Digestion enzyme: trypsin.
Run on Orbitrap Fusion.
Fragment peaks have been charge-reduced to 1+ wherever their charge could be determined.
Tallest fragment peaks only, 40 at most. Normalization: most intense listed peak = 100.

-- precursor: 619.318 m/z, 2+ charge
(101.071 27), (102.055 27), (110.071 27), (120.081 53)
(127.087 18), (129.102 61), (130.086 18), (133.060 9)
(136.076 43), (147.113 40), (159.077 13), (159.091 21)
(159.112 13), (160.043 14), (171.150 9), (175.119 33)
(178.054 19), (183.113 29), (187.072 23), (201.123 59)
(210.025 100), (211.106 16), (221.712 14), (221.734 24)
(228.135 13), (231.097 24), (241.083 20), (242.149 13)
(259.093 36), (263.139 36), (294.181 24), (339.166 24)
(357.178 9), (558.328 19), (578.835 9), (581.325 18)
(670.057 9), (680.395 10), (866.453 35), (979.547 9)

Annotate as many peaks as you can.
a1 102.055; immonium F 120.081; y1-H2O 129.102; y1-NH3 130.086; y1 147.113; a2 231.097; b2-H2O 241.083; b2 259.093; y2 294.181; y5 581.325; y6 680.395; y8 866.453; y9 979.547

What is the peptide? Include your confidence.
EEIGEVSTVFK
Match confidence: very strong